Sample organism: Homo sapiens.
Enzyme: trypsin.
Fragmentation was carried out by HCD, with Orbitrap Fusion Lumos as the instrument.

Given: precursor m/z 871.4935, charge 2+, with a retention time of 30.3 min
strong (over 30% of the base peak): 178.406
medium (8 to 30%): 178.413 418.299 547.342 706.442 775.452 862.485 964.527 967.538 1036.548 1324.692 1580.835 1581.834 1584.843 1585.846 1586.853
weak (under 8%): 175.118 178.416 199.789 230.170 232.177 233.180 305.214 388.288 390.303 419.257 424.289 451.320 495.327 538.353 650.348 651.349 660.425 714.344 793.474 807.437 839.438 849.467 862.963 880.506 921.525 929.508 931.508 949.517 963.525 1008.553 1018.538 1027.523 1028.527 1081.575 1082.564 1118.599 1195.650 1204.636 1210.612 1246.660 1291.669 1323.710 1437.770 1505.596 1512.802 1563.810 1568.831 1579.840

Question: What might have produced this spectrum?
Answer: (+304.21)-IELDSSSPASK(+304.21) [0.99]

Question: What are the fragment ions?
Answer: y1 (451.320), y2 (538.353), y4 (706.442), y5 (793.474), y6 (880.506), y7 (967.538), y8 (1082.564), y9 (1195.650), y10 (1324.692), b1 (418.299), b2 (547.342), b3 (660.425), b4 (775.452), b5 (862.485), b6 (949.517), b7 (1036.548), b9 (1204.636), b10 (1291.669), b6-H2O (931.508), b7-H2O (1018.538), a1 (390.303), a6 (921.525), a7 (1008.553), cleaved tag (305.214)

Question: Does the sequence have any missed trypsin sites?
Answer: No missed sites.